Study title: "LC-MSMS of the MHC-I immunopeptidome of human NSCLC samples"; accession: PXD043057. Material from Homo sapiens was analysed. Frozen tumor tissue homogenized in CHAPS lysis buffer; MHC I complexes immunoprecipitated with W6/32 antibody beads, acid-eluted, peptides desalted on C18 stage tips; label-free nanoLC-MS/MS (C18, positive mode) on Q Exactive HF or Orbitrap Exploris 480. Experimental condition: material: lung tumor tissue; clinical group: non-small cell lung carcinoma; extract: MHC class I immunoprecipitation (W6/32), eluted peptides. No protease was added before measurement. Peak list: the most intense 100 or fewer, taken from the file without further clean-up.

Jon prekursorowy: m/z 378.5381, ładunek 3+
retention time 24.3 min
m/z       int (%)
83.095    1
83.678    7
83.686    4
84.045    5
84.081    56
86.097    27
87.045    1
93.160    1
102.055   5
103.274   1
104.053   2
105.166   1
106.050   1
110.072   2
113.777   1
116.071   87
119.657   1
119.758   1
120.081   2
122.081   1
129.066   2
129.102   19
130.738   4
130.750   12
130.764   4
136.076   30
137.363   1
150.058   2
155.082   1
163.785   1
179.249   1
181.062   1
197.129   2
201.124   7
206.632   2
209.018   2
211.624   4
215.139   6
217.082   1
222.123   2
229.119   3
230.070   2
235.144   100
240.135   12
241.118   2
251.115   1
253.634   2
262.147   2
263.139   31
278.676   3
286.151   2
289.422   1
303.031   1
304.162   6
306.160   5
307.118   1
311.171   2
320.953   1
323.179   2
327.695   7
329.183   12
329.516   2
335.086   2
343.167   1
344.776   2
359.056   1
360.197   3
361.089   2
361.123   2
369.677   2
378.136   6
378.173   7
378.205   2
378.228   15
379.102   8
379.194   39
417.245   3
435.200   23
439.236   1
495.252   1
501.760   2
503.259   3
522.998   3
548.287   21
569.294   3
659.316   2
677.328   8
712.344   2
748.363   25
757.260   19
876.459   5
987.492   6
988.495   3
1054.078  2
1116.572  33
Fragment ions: 84.05 imm(E-H2O), 84.08 imm(K-NH3), 86.10 imm(L/I), 102.06 imm(E), 104.05 imm(M), 150.06 y1+, 240.14 b2-H2O+, 241.12 b2-NH3+, 306.16 y2+, 311.17 int EKA-H2O, 329.18 int EKA, 435.20 y3+, 503.26 y8++, 548.29 y4+, 569.29 b5-NH3+, 659.32 y5-H2O+, 677.33 y5+, 748.36 y6+, 876.46 y7+, 987.49 y8-H2O+, 988.50 y8-H2O+ isotope
Possible sequences:
  KEKAEIERM | almost certain, 99%
Modified residues: none; Chemical formula: C47H84N14O16S; Calculated monoisotopic mass: 1132.5910 Da; Bonds covered: 8 of 8; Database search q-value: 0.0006; Protein: Microfibrillar-associated protein 1 (MFAP1, P55081); Organism: Homo sapiens; Order not fixed by the main ion series: none